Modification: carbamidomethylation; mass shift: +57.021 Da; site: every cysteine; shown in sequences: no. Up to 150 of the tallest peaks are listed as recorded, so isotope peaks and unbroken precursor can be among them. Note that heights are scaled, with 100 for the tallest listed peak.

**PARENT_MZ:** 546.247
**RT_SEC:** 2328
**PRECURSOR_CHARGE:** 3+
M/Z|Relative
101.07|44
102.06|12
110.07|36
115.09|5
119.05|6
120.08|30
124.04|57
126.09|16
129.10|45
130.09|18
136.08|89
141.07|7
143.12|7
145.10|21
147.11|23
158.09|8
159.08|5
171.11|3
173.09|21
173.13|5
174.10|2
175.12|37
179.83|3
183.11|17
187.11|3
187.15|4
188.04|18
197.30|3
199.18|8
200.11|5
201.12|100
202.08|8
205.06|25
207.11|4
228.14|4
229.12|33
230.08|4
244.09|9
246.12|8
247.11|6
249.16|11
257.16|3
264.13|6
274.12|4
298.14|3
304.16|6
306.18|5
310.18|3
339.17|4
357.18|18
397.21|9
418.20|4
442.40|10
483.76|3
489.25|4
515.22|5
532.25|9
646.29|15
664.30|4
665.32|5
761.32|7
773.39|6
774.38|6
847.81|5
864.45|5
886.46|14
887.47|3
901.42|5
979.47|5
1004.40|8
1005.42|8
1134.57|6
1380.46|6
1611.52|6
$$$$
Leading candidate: DLQYIDQDNNNER (almost certain)
Calculated monoisotopic mass: 1635.7125 Da
Intensity explained: 41%
Cleavages seen: 9 of 12
Protein match: Glycine--tRNA ligase (glyQS, A0A0B7GZ58)
Observed mass: 1635.719 Da
Order taken from the database: D1-L2, Y4-I5, D6-Q7
Identified fragments:
y1+	175.12
y2+	304.16
y3+	418.20
y4+	532.25
y5+	646.29
y6+	761.32
y8+	1004.40
b2+	229.12
b3+	357.18
y1-NH3+	158.09
y4-NH3+	515.22
b3-H2O+	339.17
a2+	201.12
immonium Q	101.07
immonium E	102.06
immonium Y	136.08

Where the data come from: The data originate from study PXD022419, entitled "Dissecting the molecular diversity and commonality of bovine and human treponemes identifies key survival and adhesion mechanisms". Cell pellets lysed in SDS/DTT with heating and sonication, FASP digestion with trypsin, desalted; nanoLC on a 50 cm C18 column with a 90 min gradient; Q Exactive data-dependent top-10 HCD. Recorded for this sample: material: cell pellet. The digest was prepared with trypsin. These spectra were measured on Q Exactive.